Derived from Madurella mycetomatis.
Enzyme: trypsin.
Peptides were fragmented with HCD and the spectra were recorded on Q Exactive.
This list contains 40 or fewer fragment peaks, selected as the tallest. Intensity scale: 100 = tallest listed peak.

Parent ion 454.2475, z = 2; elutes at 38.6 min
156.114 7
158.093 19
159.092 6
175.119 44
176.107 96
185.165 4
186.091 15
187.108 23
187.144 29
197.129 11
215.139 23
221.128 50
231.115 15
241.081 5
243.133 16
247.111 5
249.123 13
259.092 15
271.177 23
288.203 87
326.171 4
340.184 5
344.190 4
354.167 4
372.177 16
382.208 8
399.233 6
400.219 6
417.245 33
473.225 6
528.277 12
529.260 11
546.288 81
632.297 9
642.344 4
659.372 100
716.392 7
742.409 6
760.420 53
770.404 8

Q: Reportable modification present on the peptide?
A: No, nothing to report.

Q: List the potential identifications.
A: FTIEEIR (99%)

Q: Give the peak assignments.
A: 175.12 (y1), 288.20 (y2), 417.25 (y3), 546.29 (y4), 659.37 (y5), 760.42 (y6), 249.12 (b2), 158.09 (y1-NH3), 271.18 (y2-NH3), 399.23 (y3-H2O), 400.22 (y3-NH3), 528.28 (y4-H2O), 529.26 (y4-NH3), 642.34 (y5-NH3), 742.41 (y6-H2O), 231.12 (b2-H2O), 221.13 (a2), 187.14 (internal TI-CO), 197.13 (internal TI-H2O), 215.14 (internal TI), 241.08 (internal EE-H2O), 243.13 (internal IE), 259.09 (internal EE), 354.17 (internal IEE-H2O), 372.18 (internal IEE), 473.23 (internal TIEE)

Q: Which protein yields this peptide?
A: Elongation factor 2 (MMYC01_204380, A0A175W8E2), residues 4 to 10.

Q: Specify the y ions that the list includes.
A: y1, y2, y3, y4, y5 and y6.

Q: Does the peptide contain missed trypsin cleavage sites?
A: None.

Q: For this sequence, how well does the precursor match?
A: m/z (calc) = 454.2478; error = -0.7 ppm.